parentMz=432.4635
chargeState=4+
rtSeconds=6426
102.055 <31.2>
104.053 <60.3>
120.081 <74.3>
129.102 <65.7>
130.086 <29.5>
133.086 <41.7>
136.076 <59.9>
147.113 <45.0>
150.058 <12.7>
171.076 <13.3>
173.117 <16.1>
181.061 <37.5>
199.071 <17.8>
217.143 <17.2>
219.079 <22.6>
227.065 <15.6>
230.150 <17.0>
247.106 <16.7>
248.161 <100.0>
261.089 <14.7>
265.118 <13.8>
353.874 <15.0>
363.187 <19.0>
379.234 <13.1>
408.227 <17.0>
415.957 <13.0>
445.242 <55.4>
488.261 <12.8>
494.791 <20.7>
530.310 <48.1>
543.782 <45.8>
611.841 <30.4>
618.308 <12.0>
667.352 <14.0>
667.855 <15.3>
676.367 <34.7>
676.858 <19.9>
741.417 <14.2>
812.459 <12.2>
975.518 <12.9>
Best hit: EDMEYALRKLDDTK
Confidence: 99%
Modifications: none
Formula: C73H119N19O27S
Calculated monoisotopic mass: 1725.8244 Da
Matched intensity: 57%
Cleavages seen: 7 of 13
Protein: Serine/arginine-rich splicing factor 9 (SRSF9, Q13242)
Location: 156-169
Species: Homo sapiens
Order not shown by the fragments: E1-M3, L7-D11
Assigned peaks:
mz,ion
102.06,a1
104.05,immonium M
129.10,y1-H2O
130.09,y1-NH3
136.08,immonium Y
147.11,y1
227.07,b2-H2O
230.15,y2-H2O
248.16,y2
261.09,int. ME
353.87,y9³⁺
363.19,y3
408.23,y10³⁺
494.79,y8²⁺
530.31,y9²⁺
611.84,y10²⁺
667.35,y11-H2O²⁺
667.86,y11-NH3²⁺
676.37,y11²⁺

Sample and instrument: Origin (species): Homo sapiens. The sample: material: colorectal tissue, microdissected cells (FFPE); clinical group: adenoma. The digest was prepared with trypsin. Which fragmentation method? HCD.